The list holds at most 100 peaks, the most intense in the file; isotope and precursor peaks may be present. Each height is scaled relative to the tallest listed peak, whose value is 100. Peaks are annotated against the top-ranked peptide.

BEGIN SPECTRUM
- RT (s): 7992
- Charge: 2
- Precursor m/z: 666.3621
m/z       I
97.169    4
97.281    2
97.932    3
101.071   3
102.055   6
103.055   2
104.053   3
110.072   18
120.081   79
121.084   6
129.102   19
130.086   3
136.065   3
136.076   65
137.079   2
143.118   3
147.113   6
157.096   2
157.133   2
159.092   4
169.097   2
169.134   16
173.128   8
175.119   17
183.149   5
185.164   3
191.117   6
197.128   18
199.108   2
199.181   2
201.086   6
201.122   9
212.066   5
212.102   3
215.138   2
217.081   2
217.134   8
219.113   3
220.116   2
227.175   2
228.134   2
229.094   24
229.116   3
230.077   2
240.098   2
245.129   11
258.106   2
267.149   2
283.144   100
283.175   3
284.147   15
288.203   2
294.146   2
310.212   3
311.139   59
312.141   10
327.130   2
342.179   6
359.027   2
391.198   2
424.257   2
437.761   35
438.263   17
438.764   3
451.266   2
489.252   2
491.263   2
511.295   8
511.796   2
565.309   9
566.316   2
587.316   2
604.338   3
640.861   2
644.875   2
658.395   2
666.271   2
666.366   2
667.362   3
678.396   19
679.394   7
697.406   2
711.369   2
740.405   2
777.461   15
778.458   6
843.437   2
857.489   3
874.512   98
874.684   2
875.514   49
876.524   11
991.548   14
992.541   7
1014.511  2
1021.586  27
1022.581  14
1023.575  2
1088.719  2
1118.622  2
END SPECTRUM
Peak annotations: y1 +R (175.119); y2 +L (288.203); y3 +Y (451.266); y4 +N (565.309); y5 +L (678.396); y6 +V (777.461); y7 +P (874.512); y7(2+) (437.761); y8 +F (1021.586); y8(2+) (511.295); b2 +YF (311.139); y7-NH3 (857.489); a2 (283.144); int PV-CO (169.134); int PV (197.128); int FP-CO (217.134); int LN (228.134); int FP (245.129); int PVL (310.212); int LNY (391.198); int PVLN (424.257); int FFPV (491.263); int PVLNY (587.316); imm. F (120.081); imm. Y (136.076); imm. F 13C (121.084); imm. Y 13C (137.079); a2 13C (284.147); b2 13C (312.141); y7(2+) 13C (438.263); y7(2+) 13C2 (438.764); y8(2+) 13C (511.796); y4 13C (566.316); y5 13C (679.394); y6 13C (778.458); y7 13C (875.514); y7 13C2 (876.524); y8 13C (1022.581)
Peptide call: YFFPVLNYLR
Chance of being right: 0.99
Mods: none | Formula: C68H94N14O14 | Calculated mass: 1330.7074 Da | Error: +1.7 ppm | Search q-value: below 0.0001 | Source protein: BTB domain-containing protein (NEMVEDRAFT_v1g167625, A7S880) | Order not fixed by the main ion series: Y1-F2

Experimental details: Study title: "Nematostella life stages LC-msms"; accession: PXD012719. The biological source of the sample is Nematostella vectensis. Peptides were produced with trypsin as the protease. For these measurements the instrument was Q Exactive and fragmentation was done by HCD.